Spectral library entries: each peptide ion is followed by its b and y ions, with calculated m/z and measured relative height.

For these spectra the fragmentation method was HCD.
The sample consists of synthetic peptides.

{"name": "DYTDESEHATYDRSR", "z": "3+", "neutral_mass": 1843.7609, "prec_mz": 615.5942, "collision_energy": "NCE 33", "mz": [175.119,209.630,262.151,267.143,279.098,348.675,380.145,399.199,418.252,434.717,495.172,503.247,533.279,567.768,611.284,624.215,675.805,696.342,733.319,783.843,797.390,865.374,868.427,1005.486,1048.385,1149.433], "int": [3,3,3,1,17,1,3,2,10,4,1,19,1,6,31,1,43,1,52,100,1,2,1,1,1,1], "ann": ["y1","y3++","y2","y4++","b2","y5++","b3","y6++","y3","y7++","b4","y8++","y4","y9++","y10++","b5","y11++","y5","y12++","y13++","y6","y14++","y7","y8","b9","b10"]}

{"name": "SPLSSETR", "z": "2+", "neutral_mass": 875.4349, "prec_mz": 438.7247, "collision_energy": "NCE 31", "mz": [175.119,185.092,276.167,298.176,346.682,385.208,395.209,405.209,492.241,579.273,692.357,702.330,789.410], "int": [11,33,16,10,2,4,45,4,24,100,63,2,6], "ann": ["y1","b2","y2","b3","y6++","b4","y7++","y3","y4","y5","y6","b7","y7"]}

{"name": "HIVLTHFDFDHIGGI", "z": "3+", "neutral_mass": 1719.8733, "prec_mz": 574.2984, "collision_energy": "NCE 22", "mz": [132.102,189.123,246.145,251.150,350.219,351.208,359.229,424.742,463.303,482.256,496.288,510.743,555.790,564.350,579.272,611.315,613.304,629.796,681.833,686.338,701.409,735.872,738.375,758.383,766.886,792.414,795.397,873.410,1020.479,1225.600], "int": [10,11,16,58,5,78,27,30,4,23,8,10,3,12,14,5,24,7,100,7,8,97,13,10,3,32,8,25,22,4], "ann": ["y1","y2","y3","b2","b3","b6++","y4","b7++","b4","b8++","y5","y9++","b9++","b5","y10++","y6","b10++","y11++","b11++","y12++","b6","y13++","b12++","y7","b13++","y14++","b14++","y8","y9","b10"]}

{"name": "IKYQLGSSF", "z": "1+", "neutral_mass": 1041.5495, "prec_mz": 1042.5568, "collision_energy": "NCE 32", "mz": [242.186,253.118,510.256,533.308,638.314,646.392,703.414,790.446,801.378,877.478,929.473], "int": [47,33,61,100,47,59,32,29,35,31,57], "ann": ["b2","y2","y5","b4","y6","b5","b6","b7","y7","b8","y8"]}

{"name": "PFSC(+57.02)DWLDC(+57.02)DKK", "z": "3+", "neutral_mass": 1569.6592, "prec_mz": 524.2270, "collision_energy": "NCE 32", "mz": [138.108,147.113,245.128,275.208,275.636,332.160,333.150,389.692,390.235,482.731,492.191,540.245,550.265,607.218,620.260,663.776,665.292,737.310,778.376,793.297,906.381,964.456,1021.408,1079.483,1181.439,1239.513,1326.545], "int": [2,10,17,31,5,10,6,7,8,5,8,2,34,65,8,27,100,17,50,20,2,11,2,11,2,4,2], "ann": ["y2++","y1","b2","y2","y4++","b3","y5++","y6++","y3","y7++","b4","y8++","y4","b5","y9++","y10++","y5","y11++","y6","b6","b7","y7","b8","y8","b9","y9","y10"]}

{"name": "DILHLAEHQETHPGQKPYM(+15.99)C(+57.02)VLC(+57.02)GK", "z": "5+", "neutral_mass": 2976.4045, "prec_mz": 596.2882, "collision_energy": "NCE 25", "mz": [147.113,204.134,229.118,240.134,342.202,364.165,442.195,465.246,475.569,477.249,479.261,518.581,526.927,529.275,572.253,576.317,592.345,593.796,636.301,640.964,644.320,663.382,683.650,712.849,728.841,729.336,736.348,777.367,792.425,796.029,833.724,834.395,1143.500,1287.633], "int": [2,3,19,1,3,2,1,6,5,7,4,100,2,3,3,2,2,6,2,3,8,1,7,23,4,7,5,12,4,3,6,5,1,2], "ann": ["y1","y2","b2","b4++","b3","y3","y7++","b8++","b12+++","y4","b4","y13+++","b14+++","b9++","y9++","y5","b5","b10++","y10++","y16+++","b11++","b6","y17+++","b12++","y12++","y18+++","y6","y13++","b7","y20+++","y21+++","b21+++","y9","b11"]}

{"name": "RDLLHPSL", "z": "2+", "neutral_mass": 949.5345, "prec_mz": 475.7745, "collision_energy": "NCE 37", "mz": [110.071,132.102,219.134,272.135,316.187,318.185,366.711,385.219,410.227,498.303,635.362], "int": [55,4,28,16,43,17,2,16,4,81,100], "ann": ["immonium H","y1","y2","b2","y3","b5++","b6++","b3","b7++","b4","b5"]}